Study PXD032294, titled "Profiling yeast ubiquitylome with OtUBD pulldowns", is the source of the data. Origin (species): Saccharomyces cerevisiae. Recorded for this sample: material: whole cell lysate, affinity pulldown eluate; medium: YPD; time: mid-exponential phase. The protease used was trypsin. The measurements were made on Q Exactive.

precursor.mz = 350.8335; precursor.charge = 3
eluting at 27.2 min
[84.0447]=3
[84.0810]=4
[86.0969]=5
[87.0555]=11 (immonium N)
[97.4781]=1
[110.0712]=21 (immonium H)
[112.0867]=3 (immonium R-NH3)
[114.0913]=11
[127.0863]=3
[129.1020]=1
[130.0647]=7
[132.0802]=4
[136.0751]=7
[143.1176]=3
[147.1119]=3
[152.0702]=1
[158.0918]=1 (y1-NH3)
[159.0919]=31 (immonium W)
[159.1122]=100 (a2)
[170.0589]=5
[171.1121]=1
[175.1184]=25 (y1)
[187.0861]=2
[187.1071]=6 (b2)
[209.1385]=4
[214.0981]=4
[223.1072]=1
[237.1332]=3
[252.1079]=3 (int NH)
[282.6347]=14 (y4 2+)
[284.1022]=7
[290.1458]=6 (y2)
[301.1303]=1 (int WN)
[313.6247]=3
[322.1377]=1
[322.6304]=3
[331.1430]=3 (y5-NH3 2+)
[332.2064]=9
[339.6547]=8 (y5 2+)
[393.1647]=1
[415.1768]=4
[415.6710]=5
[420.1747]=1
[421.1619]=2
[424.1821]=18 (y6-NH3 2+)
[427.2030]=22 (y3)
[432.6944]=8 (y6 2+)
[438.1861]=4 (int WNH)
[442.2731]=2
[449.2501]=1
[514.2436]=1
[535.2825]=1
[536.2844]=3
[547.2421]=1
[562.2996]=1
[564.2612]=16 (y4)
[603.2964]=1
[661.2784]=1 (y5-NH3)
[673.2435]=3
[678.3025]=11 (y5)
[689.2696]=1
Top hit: SVWNHHDR
Assignment confidence: very high
Modified residues: none | Formula: C45H63N17O13 | Intensity explained: 71% | Backbone bonds with an ion: 6 of 7 | From protein: Acetyl-coenzyme A synthetase 2 (ACS2, P52910) | Organism: Saccharomyces cerevisiae | Precursor neutral mass: 1049.479 Da | Order not fixed by the main ion series: S1-V2